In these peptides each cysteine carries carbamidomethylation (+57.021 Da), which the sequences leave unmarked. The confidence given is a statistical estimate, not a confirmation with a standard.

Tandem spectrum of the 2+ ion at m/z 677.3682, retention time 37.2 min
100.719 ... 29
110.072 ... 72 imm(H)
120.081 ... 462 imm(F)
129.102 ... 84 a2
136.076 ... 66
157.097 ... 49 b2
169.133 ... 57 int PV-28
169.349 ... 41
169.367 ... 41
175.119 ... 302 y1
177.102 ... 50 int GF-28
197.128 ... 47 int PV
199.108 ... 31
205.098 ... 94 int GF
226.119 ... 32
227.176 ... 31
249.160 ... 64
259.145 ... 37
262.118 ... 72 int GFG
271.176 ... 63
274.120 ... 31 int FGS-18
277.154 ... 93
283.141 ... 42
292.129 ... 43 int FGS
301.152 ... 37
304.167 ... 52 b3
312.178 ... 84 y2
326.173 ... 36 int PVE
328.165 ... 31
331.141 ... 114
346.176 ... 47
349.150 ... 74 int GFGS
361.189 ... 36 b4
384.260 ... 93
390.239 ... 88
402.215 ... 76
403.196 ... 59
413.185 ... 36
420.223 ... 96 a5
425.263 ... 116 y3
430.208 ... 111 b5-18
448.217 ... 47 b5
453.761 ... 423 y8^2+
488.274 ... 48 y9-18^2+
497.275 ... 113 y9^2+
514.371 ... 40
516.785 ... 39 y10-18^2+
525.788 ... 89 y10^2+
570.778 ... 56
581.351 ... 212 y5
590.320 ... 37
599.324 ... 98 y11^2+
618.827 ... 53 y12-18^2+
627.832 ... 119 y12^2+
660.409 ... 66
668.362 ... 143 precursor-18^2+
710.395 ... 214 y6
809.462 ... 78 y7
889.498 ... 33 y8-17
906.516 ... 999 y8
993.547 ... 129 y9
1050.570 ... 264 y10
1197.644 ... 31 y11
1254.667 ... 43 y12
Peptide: VGFGSPVEGVLHR (prob. 99%)
PTMs: none
Molecular formula: C61H96N18O17
Calculated monoisotopic mass: 1352.7201 Da
Intensity explained: 79%
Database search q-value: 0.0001
Protein match: PDZ domain-containing protein (PSYICH_LOCUS9258, A0A9P0GFR4)

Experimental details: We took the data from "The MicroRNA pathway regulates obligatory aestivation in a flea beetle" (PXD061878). Organism(s): Psylliodes chrysocephalus. Recorded for this sample: material: whole body, adult females (pool of 4). The digestion used trypsin. The mass spectrometer used was Q Exactive, with HCD as the fragmentation method.